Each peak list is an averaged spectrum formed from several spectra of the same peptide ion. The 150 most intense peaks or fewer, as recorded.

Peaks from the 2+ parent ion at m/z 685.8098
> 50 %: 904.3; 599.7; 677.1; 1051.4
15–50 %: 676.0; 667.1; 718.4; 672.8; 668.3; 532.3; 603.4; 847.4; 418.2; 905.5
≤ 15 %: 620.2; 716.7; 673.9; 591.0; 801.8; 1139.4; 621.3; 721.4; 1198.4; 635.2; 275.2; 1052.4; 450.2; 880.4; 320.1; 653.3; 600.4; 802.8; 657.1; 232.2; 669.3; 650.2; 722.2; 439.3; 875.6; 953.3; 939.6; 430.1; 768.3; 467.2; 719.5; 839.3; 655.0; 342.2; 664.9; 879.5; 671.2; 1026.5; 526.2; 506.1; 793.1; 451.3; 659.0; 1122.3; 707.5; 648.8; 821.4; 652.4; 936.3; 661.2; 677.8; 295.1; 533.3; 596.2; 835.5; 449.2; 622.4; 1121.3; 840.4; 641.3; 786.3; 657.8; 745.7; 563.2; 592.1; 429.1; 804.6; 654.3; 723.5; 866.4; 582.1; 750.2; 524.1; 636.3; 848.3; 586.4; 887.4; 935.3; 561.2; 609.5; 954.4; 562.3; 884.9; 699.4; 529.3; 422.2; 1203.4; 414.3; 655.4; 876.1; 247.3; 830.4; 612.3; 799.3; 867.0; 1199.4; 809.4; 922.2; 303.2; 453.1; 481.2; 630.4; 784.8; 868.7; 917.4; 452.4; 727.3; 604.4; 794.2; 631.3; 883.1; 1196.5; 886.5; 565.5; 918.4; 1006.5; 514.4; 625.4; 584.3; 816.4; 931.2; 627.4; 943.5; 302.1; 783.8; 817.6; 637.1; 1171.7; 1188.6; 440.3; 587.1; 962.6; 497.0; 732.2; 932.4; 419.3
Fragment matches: y2 232.2, b3-H2O 302.1, b3 320.1, y3 418.2, y3 iso1 419.3, a4 439.3, b4-H2O 449.2, b4 467.2, y4 532.3, y4 iso1 533.3, y10^2 599.7, y5 603.4, y5 iso1 604.4, b6-H2O or y11^2 635.2, b6 653.3, b6 iso1 654.3, prec-H2O^2 677.1, y6 718.4, y6 iso1 719.5, b7 768.3, b8-H2O 821.4, b8 839.3, b8 iso1 840.4, y7 847.4, y7 iso1 848.3, y8 904.3, b9 953.3, b9 iso1 954.4, y9 1051.4, y9 iso1 1052.4, b10 1139.4, b11 1196.5, y10 1198.4, y10 iso1 1199.4
Proposed peptides:
#1 TAFFGEDANWGR: 99%
Modifications: none | Elemental formula: C62H83N17O19 | Explained intensity: 46% | Backbone bonds with an ion: 10 of 11 | From protein: Arginine biosynthesis bifunctional protein ArgJ, mitochondrial (SPBC1271.14, O94346) | Protein positions: 346-357 | Taxon: Schizosaccharomyces pombe | Order taken from the database: T1-A2

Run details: The origin of the sample is Schizosaccharomyces pombe. Ion dissociation was performed by CID. Fragments were measured at unit resolution, so match them within 0.5 m/z.